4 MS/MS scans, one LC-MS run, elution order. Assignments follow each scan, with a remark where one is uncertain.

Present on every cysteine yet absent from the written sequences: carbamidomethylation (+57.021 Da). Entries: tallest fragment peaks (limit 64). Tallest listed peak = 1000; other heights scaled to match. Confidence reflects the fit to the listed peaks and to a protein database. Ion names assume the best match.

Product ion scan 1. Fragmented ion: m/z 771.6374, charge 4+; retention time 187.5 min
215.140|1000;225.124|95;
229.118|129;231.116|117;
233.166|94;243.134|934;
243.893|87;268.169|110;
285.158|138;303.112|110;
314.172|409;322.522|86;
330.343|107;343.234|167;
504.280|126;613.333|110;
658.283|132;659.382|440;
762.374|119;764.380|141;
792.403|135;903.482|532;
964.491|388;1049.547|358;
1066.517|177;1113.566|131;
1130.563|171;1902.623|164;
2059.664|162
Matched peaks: 659.382 is y5; 1066.517 is y8; 964.491 is y15++; 1049.547 is y17++; 1113.566 is y18++; 243.134 is b2; 314.172 is b3; 225.124 is b2-H2O; 215.140 is a2; 229.118 is internal VE; 285.158 is internal LGN; 303.112 is internal GNM
Putative IDs: {"LEAELGNMQGLVEDFKN[Deamidated]KYEDEINKR": "45%", "LEAELGNMQGLVEDFKNKYEDEINKR selected as M+1": "35%", "LEAELGNMQ[Deamidated]GLVEDFKNKYEDEINKR": "5%"}
Protein: Keratin, type II cytoskeletal 8 (KRT8, P05787)
Protein's organism: Homo sapiens

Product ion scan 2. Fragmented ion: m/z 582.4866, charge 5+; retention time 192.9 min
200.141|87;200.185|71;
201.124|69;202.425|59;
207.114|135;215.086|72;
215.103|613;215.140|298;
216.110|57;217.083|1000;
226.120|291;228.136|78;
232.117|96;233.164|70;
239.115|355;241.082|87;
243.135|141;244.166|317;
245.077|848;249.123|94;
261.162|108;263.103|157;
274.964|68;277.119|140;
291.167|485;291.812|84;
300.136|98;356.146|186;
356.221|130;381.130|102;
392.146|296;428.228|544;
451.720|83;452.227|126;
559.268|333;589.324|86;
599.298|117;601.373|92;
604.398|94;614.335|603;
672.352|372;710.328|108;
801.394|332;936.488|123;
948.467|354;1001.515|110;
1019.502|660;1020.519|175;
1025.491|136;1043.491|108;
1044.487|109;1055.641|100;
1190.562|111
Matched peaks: 291.167 is y3; 428.228 is y4; 559.268 is y5; 672.352 is y6; 801.394 is y7; 948.467 is y8; 1019.502 is y9; 215.103 is b2; 392.146 is internal DEF; 452.227 is internal VTHN
Putative IDs: {"VDEFVTHNLSFDEINKAFELMHSGK selected as M+1": "60%", "VDEFVTHN[Deamidated]LSFDEINKAFELMHSGK": "20%", "VDEFVTHNLSFDEIN[Deamidated]KAFELMHSGK": "10%"}
Protein: Alcohol dehydrogenase class-3 (ADH5, P11766)
Protein's organism: Homo sapiens

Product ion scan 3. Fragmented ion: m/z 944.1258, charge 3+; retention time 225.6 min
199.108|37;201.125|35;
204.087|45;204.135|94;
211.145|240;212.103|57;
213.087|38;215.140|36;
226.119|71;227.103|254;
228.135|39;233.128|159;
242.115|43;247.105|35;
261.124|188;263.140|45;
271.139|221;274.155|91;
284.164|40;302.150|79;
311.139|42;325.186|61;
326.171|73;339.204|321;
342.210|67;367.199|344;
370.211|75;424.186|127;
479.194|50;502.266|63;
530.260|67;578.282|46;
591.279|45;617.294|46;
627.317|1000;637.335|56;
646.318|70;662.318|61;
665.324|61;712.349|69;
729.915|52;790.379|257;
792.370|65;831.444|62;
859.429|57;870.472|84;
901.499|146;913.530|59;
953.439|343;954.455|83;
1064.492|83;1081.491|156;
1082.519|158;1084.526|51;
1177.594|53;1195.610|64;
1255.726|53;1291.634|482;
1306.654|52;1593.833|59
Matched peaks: 204.135 is y2; 367.199 is y3; 530.260 is y4; 627.317 is y5; 790.379 is y6; 953.439 is y7; 1081.491 is y8; 1291.634 is y10; 646.318 is y10++; 1084.526 is y19++; 271.139 is b3; 370.211 is b4; 662.318 is b6; 1064.492 is y8-NH3; 792.370 is b7-NH3; 342.210 is a4; 211.145 is internal PL; 228.135 is internal GLG; 233.128 is internal YP-CO; 242.115 is internal SPG; 261.124 is internal YP; 302.150 is internal PGF; 311.139 is internal YF; 339.204 is internal PLQ; 424.186 is internal YYP; 502.266 is internal PLQY; 665.324 is internal PLQYY
Putative IDs: {"VGNVEYFGLGNSPGFPLQYYPYYGK selected as M+1": "90%"}
Protein: Sodium/potassium-transporting ATPase subunit beta-1 (ATP1B1, P05026)
Protein's organism: Homo sapiens
Order not fixed by the main ion series: V1-N3, E5-Y6, F7-F15, P16-L17, G24-K25

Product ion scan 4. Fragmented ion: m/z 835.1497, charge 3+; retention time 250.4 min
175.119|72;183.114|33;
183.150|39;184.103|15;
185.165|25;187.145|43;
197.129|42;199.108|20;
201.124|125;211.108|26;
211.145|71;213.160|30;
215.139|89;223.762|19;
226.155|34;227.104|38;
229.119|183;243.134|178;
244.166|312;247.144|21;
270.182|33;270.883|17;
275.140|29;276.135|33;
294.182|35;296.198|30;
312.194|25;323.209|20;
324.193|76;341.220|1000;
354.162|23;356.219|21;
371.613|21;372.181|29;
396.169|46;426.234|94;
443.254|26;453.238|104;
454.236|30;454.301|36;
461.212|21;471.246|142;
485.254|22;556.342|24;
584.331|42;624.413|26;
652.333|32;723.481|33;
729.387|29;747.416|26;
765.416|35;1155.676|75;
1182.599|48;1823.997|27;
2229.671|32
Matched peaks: 244.166 is y2; 341.220 is y3; 454.301 is y4; 624.413 is y6; 723.481 is y7; 1155.676 is y10; 229.119 is b2; 471.246 is b4; 584.331 is b5; 226.155 is y2-H2O; 323.209 is y3-H2O; 211.108 is b2-H2O; 324.193 is b3-H2O; 453.238 is b4-H2O; 201.124 is a2; 443.254 is a4; 183.150 is internal LP-CO; 185.165 is internal VI-CO; 187.145 is internal LT-CO; 197.129 is internal LT-H2O; 199.108 is internal PE-CO; 211.145 is internal LP; 213.160 is internal VI; 215.139 is internal LT; 227.104 is internal PE; 243.134 is internal IE; 270.182 is internal VGI; 294.182 is internal PLT-H2O; 312.194 is internal PLT; 356.219 is internal IEL; 426.234 is internal PLTN; 652.333 is internal PLTNPE
Putative IDs: {"EVIELPLTNPELFQ[Deamidated]RVGIIPPK": "60%", "EVIELPLTNPELFQRVGIIPPK selected as M+1": "25%", "something unlisted": "15%"}
A deamidated peptide is hard to tell from a heavier isotope of the unmodified one.
Protein: 26S proteasome regulatory subunit 10B (PSMC6, P62333)
Protein's organism: Homo sapiens

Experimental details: The sample was obtained from Homo sapiens. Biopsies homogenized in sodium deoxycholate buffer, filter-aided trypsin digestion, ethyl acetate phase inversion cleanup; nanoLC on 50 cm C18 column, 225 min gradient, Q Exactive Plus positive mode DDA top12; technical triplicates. Proteolysis was carried out with trypsin. Fragmentation = HCD.